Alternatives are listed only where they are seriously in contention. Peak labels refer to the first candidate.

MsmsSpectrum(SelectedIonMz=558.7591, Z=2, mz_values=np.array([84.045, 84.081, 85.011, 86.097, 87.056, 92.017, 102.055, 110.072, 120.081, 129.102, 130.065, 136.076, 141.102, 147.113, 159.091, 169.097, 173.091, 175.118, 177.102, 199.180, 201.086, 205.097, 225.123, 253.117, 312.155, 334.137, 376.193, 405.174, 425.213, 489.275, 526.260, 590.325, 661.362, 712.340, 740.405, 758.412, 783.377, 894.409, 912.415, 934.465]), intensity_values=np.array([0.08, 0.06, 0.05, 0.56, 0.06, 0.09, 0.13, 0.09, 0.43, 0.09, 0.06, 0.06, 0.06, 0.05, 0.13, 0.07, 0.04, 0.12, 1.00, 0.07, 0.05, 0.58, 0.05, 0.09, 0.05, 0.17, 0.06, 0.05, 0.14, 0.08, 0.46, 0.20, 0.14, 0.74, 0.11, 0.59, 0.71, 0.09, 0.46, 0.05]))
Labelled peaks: a2 at 177.102, y5 at 712.340, y6 at 783.377, b2 at 205.097, y4 at 526.260, y7 at 912.415, immonium F at 120.081, b3 at 334.137, y3 at 425.213, immonium W at 159.091, immonium E at 102.055, y1 at 175.118, y7-H2O at 894.409, immonium E-H2O at 84.045, immonium Y at 136.076, internal EA at 201.086, b4 at 405.174, internal EA-CO at 173.091
Rank 1: GFEAWTSYR 0.99
PTMs: none; Molecular formula: C52H69N13O15; Calculated monoisotopic mass: 1115.5036 Da; Intensity explained: 66%; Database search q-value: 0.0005; Organism: Flavobacterium johnsoniae; Precursor neutral mass: 1115.504 Da; Stretches of unproven order: G1-F2, S7-Y8

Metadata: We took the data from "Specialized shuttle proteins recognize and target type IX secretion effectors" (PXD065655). The sample was obtained from Flavobacterium johnsoniae. Recorded for this sample: strain: CJ1827 (streptomycin-resistant derivative of ATCC 17061); material: cell lysate; medium: Casitone Yeast Extract (CYE); extract: anti-GFP co-immunoprecipitation after DSSO cross-linking. For digestion, trypsin was used. Mass spectrometer: Q Exactive Plus. The software merged each recognised isotope cluster into one peak at charge 1.